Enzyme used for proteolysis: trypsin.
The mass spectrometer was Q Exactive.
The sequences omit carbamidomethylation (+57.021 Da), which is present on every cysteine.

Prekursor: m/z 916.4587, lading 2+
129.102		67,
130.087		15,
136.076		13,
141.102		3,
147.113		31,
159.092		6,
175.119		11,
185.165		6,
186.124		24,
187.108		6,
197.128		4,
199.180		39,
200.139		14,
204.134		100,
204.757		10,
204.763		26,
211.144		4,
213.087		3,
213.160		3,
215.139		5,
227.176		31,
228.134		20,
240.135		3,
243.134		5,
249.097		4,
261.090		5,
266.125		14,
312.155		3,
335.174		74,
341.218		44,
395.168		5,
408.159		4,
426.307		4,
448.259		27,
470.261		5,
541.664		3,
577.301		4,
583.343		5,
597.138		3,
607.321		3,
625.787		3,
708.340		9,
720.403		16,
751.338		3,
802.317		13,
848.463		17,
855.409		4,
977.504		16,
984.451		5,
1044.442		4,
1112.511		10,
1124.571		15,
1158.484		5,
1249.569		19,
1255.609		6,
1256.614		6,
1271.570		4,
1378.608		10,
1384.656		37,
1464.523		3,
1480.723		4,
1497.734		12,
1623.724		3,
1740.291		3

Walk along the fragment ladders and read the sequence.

The 2+ precursor at m/z 916.4587 corresponds to a neutral mass of 1830.903 Da.

y series, C-terminal residue first, counted from water plus a proton (19.018):
y1 147.113: +128.095 = K
y2 204.134: +57.021 = G
y3 335.174: +131.040 = M
y4 448.259: +113.085 = L/I
y5 577.301: +129.042 = E
y6 708.340: +131.039 = M
y7 855.409: +147.069 = F
y8 984.451: +129.042 = E
y9 1112.511: +128.060 = Q
y10 1249.569: +137.058 = H
y11 1378.608: +129.039 = E
MH+ - last y ion: 453.30 = an unread stretch

Stepping through the b ions from the N-terminus, beginning from a proton (1.007):
b2 227.176: +226.169 = tentatively L/I + L/I
b3 341.218: +114.042 = N
b5 583.343: +242.125 = a gap that may be E + L/I, or K + N (this step gives no order)
b6 720.403: +137.060 = H
b7 848.463: +128.060 = Q
b8 977.504: +129.041 = E
b9 1124.571: +147.067 = F
b10 1255.609: +131.038 = M
b11 1384.656: +129.047 = E
b12 1497.734: +113.078 = L/I
Taking water and the last b ion from MH+ leaves 316.17 = an unread stretch

b 341.218 plus y 1378.608 differs from the neutral mass plus two protons by 113.09 = L/I

Partial sequence: (226.169 Da)NLEHQEFMELMGK. Any L could be I.

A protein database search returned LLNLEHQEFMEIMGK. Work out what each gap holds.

The gap of 226.169 is LL, calculated 226.168.
Peptide mass: 1830.901 Da (calculated).

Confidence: very high, 99%
Interpreted peaks: y1 147.113, y2 204.134, y3 335.174, y4 448.259, y5 577.301, y6 708.340, y7 855.409, y8 984.451, y9 1112.511, y10 1249.569, y11 1378.608, b2 227.176, b3 341.218, b5 583.343, b6 720.403, b7 848.463, b8 977.504, b9 1124.571, b10 1255.609, b11 1384.656, b12 1497.734, y1-H2O 129.102, y1-NH3 130.087, y2-H2O 186.124, y2-NH3 187.108, b12-NH3 1480.723, a2 199.180, internal-LN-CO 200.139, internal-LE-CO 215.139, internal-LN 228.134, internal-LE 243.134, internal-ME 261.090, internal-HQ 266.125, internal-EHQ 395.168, internal-EFM 408.159, internal-LNLE 470.261, b10 iso1 1256.614